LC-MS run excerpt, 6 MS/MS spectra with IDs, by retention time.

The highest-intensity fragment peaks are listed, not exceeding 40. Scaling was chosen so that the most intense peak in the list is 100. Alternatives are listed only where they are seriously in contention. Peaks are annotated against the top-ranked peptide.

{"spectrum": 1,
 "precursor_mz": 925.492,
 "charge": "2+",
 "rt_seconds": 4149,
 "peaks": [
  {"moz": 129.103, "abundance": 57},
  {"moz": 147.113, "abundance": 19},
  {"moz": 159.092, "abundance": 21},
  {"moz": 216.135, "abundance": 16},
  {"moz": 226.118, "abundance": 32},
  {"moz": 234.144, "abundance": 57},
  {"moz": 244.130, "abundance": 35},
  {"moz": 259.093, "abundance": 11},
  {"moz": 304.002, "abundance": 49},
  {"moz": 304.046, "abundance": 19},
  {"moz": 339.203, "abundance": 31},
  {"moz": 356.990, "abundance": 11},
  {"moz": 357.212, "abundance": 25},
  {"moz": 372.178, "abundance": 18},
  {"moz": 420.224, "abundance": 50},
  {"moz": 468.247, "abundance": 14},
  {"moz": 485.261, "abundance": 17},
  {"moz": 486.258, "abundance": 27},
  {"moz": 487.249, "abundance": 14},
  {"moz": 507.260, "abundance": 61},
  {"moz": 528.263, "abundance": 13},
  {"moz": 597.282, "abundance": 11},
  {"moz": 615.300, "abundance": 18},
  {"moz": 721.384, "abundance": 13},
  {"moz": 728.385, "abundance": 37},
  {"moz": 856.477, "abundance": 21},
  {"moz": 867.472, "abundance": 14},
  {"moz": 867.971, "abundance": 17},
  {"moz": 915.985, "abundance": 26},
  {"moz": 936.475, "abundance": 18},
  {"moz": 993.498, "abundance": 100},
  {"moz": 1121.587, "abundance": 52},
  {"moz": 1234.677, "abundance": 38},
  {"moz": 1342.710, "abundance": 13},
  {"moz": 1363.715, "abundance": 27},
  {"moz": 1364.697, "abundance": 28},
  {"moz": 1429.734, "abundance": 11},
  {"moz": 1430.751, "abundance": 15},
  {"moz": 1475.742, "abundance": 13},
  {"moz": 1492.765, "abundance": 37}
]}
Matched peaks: 147.113 (y1) | 234.144 (y2) | 420.224 (y3) | 507.260 (y4) | 721.384 (y6) | 936.475 (y8) | 993.498 (y9) | 1121.587 (y10) | 1234.677 (y11) | 1363.715 (y12) | 1492.765 (y13) | 867.472 (y15++) | 244.130 (b2) | 357.212 (b3) | 486.258 (b4) | 615.300 (b5) | 728.385 (b6) | 856.477 (b7) | 1342.710 (b12) | 1429.734 (b13) | 129.103 (y1-H2O) | 1475.742 (y13-NH3) | 226.118 (b2-H2O) | 339.203 (b3-H2O) | 468.247 (b4-H2O) | 597.282 (b5-H2O) | 216.135 (a2) | 915.985 (p-H2O++) | 259.093 (int. EE) | 372.178 (int. LEE) | 485.261 (int. LEEL) | 159.092 (imm W) | 867.971 (y15++ isotope)
Sequences that fit: {"DKLEELKGSQTLSWSK at M+1": "99%"}
Elemental formula: C81H133N21O28

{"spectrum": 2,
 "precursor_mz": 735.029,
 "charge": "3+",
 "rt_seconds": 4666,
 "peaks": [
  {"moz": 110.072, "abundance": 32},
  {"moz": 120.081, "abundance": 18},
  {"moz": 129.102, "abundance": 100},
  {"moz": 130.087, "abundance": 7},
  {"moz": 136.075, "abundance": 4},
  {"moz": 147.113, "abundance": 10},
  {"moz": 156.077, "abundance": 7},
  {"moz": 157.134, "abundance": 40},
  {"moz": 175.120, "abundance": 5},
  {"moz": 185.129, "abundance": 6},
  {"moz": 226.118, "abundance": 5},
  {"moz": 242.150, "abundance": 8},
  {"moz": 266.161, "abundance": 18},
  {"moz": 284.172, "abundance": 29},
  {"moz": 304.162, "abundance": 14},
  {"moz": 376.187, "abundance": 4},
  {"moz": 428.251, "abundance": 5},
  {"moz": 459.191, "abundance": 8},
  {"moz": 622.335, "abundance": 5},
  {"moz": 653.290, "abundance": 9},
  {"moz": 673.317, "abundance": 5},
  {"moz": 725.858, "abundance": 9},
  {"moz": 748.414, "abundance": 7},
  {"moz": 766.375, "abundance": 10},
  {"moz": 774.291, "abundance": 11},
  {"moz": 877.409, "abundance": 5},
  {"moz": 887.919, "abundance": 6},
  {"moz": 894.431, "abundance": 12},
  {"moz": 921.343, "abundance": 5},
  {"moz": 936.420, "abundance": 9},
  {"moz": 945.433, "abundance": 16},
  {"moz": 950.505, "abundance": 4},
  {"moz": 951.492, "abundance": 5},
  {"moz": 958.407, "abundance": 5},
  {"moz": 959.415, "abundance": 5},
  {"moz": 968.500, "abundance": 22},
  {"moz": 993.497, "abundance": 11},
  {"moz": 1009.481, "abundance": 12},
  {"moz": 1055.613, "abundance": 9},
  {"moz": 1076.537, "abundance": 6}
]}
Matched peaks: 147.113 (y1) | 284.172 (y2) | 748.414 (y6) | 968.500 (y8) | 622.335 (y10++) | 185.129 (b2) | 428.251 (b4) | 958.407 (b9) | 129.102 (y1-H2O) | 130.087 (y1-NH3) | 266.161 (y2-H2O) | 936.420 (y16-NH3++) | 157.134 (a2) | 110.072 (imm H) | 120.081 (imm F) | 136.075 (imm Y) | 959.415 (b9 isotope)
Sequences that fit: {"AIKDGNDEDFKGYGFFIHK at M+2": "90%"}
Elemental formula: C102H145N25O30

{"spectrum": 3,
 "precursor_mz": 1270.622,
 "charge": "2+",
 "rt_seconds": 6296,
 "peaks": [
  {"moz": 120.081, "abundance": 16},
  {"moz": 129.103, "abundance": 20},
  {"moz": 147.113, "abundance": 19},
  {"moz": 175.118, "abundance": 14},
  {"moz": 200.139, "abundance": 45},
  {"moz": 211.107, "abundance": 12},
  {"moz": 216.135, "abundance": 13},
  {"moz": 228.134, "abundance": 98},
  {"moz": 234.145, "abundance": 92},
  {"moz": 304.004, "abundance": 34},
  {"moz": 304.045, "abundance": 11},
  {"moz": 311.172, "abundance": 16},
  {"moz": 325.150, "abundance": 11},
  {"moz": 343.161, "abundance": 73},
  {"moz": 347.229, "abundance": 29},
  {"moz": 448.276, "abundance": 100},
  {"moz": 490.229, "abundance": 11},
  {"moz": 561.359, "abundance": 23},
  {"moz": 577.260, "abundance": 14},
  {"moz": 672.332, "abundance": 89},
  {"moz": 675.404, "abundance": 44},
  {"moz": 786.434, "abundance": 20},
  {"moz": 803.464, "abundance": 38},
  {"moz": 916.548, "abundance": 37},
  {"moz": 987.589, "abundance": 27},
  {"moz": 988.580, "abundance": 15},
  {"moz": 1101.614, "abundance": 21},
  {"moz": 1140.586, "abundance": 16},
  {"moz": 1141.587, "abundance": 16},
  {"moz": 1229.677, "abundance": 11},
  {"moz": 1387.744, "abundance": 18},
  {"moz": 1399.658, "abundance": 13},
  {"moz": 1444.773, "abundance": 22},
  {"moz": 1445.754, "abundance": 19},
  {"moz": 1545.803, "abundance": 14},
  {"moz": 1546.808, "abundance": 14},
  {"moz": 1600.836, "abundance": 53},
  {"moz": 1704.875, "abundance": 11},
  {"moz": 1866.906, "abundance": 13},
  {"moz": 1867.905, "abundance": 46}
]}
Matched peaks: 147.113 (y1) | 234.145 (y2) | 347.229 (y3) | 448.276 (y4) | 561.359 (y5) | 675.404 (y6) | 803.464 (y7) | 916.548 (y8) | 987.589 (y9) | 1101.614 (y10) | 1229.677 (y11) | 1387.744 (y13) | 1444.773 (y14) | 1545.803 (y15) | 228.134 (b2) | 343.161 (b3) | 490.229 (b4) | 577.260 (b5) | 129.103 (y1-H2O) | 216.135 (y2-H2O) | 786.434 (y7-NH3) | 211.107 (b2-NH3) | 325.150 (b3-H2O) | 200.139 (a2) | 120.081 (imm F) | 1546.808 (y15 isotope)
Sequences that fit: {"NLDFSN[Deamidated]GSGTTGGTQNALQNITISK at M+1": "85%"}
Elemental formula: C105H171N31O42

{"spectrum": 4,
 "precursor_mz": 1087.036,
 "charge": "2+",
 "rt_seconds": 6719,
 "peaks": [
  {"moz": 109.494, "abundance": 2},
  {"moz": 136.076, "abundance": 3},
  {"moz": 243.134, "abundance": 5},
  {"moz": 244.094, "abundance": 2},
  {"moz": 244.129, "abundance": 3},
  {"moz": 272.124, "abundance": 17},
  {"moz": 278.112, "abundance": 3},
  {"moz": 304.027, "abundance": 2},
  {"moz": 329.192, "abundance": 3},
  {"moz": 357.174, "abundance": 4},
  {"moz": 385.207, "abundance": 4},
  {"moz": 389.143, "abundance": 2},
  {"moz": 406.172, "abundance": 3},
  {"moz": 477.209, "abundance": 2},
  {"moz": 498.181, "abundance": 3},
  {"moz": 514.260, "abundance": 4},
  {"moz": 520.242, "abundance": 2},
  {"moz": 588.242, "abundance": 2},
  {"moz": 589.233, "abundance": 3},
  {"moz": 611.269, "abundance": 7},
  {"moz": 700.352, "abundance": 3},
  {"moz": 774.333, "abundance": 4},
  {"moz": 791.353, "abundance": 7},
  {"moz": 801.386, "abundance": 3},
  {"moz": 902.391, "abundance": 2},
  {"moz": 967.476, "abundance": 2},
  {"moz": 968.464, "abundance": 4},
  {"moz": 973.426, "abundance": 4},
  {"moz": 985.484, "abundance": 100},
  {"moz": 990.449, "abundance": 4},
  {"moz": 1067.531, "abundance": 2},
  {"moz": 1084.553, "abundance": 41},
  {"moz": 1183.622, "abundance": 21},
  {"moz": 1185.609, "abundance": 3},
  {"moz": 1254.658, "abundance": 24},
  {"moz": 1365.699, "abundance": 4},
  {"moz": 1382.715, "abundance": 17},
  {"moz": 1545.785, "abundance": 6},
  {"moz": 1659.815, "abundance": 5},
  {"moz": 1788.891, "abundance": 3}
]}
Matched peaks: 329.192 (y3) | 700.352 (y6) | 985.484 (y9) | 1084.553 (y10) | 1183.622 (y11) | 1254.658 (y12) | 1382.715 (y13) | 1545.785 (y14) | 1788.891 (y16) | 272.124 (b3) | 385.207 (b4) | 791.353 (b7) | 990.449 (b9) | 1659.815 (b15) | 967.476 (y9-H2O) | 968.464 (y9-NH3) | 1067.531 (y10-NH3) | 1365.699 (y13-NH3) | 611.269 (b6-NH3) | 774.333 (b7-NH3) | 902.391 (b8-NH3) | 973.426 (b9-NH3) | 244.129 (a3) | 243.134 (int. IE) | 244.094 (int. EN) | 278.112 (int. NY) | 357.174 (int. IEN) | 406.172 (int. NYQ) | 477.209 (int. NYQA) | 520.242 (int. IENY) | 136.076 (imm Y)
Sequences that fit: {"N[Deamidated]GVIENYQAVVPSTWNAGPR": "85%"}
Elemental formula: C96H145N27O31

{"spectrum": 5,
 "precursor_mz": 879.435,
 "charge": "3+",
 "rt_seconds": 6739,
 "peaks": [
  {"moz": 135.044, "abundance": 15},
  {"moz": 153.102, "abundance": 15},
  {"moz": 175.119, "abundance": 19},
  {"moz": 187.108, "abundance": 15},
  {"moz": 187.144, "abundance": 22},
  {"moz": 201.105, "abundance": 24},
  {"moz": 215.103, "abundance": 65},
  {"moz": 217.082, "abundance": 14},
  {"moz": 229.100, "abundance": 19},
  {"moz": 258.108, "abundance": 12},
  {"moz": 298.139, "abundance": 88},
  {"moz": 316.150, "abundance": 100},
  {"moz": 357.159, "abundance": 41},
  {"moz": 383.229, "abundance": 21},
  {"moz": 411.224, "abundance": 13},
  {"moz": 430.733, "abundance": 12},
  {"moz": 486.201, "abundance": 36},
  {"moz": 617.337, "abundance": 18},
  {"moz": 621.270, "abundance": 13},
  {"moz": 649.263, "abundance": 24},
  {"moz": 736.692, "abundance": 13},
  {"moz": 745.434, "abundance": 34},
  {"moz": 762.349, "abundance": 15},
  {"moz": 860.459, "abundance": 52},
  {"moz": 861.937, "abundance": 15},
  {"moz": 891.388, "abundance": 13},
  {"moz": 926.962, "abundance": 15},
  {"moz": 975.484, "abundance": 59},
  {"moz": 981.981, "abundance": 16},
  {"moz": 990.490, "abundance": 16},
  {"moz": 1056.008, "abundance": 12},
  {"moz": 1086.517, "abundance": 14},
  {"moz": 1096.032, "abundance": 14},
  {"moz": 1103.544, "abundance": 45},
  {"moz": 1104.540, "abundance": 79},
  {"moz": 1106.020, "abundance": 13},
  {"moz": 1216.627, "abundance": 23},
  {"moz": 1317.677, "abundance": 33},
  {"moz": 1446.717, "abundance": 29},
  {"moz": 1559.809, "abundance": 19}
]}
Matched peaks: 175.119 (y1) | 617.337 (y5) | 745.434 (y6) | 860.459 (y7) | 430.733 (y7++) | 975.484 (y8) | 1103.544 (y9) | 1216.627 (y10) | 1317.677 (y11) | 1446.717 (y12) | 1559.809 (y13) | 861.937 (y14++) | 990.490 (y16++) | 1056.008 (y17++) | 1104.540 (y18++) | 215.103 (b2) | 316.150 (b3) | 1086.517 (y9-NH3) | 981.981 (y16-NH3++) | 298.139 (b3-H2O) | 411.224 (b4-H2O) | 187.108 (a2) | 201.105 (int. PM-CO) | 217.082 (int. DT) | 229.100 (int. PM) | 258.108 (int. QE) | 357.159 (int. PMQ) | 486.201 (int. PMQE) | 649.263 (int. PMQEY) | 762.349 (int. PMQEYL)
Sequences that fit: {"VDTLPMQEYLETLQN[Deamidated]DKQQSVR": "99%"}
Elemental formula: C112H182N30O41S

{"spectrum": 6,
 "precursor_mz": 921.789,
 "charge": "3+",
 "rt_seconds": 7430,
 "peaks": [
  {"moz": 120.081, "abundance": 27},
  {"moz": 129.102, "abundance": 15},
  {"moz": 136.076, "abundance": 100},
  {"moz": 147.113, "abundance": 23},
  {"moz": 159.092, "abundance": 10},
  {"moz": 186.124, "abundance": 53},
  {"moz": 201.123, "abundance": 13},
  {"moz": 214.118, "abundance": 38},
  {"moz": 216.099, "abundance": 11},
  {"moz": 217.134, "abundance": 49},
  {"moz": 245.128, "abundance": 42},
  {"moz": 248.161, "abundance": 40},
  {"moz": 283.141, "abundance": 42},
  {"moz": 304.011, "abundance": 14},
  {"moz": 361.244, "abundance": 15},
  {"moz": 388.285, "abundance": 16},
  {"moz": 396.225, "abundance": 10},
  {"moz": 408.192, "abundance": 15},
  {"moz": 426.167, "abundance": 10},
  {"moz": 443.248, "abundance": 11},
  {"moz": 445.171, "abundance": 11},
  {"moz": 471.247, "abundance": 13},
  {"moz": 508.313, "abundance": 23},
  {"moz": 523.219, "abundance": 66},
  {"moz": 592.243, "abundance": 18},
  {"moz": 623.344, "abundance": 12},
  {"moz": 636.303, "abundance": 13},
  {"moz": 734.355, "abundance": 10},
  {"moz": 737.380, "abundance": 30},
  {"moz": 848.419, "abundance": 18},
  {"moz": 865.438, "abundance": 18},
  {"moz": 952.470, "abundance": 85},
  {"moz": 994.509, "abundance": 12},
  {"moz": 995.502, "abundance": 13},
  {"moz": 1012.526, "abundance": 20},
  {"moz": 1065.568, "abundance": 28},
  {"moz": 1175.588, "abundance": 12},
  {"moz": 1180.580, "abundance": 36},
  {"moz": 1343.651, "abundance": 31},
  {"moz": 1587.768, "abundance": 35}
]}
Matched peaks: 147.113 (y1) | 248.161 (y2) | 361.244 (y3) | 508.313 (y4) | 623.344 (y5) | 737.380 (y6) | 865.438 (y7) | 952.470 (y8) | 1065.568 (y9) | 1180.580 (y10) | 1343.651 (y11) | 1587.768 (y13) | 214.118 (b2) | 471.247 (b5) | 1012.526 (b11) | 1175.588 (b12) | 129.102 (y1-H2O) | 848.419 (y7-NH3) | 283.141 (b3-H2O) | 396.225 (b4-H2O) | 994.509 (b11-H2O) | 995.502 (b11-NH3) | 186.124 (a2) | 201.123 (int. SI) | 216.099 (int. SQ) | 217.134 (int. PF-CO) | 245.128 (int. PF) | 408.192 (int. YPF) | 426.167 (int. FYD) | 445.171 (int. SQND) | 523.219 (int. PFYD) | 636.303 (int. PFYDI) | 120.081 (imm F) | 136.076 (imm Y) | 159.092 (imm W)
Sequences that fit: {"NVSIGLGGWGAYPFYDISQNDFITK at M+1": "99%"}
Elemental formula: C129H184N30O38

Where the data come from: Sample organism: Helicobacter cinaedi CCUG 18818 = ATCC BAA-847. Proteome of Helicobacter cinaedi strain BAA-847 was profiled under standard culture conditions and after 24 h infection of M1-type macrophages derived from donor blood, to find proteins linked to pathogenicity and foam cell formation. The sample: strain: ATCC BAA-847. Digestion of the proteins employed trypsin. The peptides were measured on Q Exactive HF.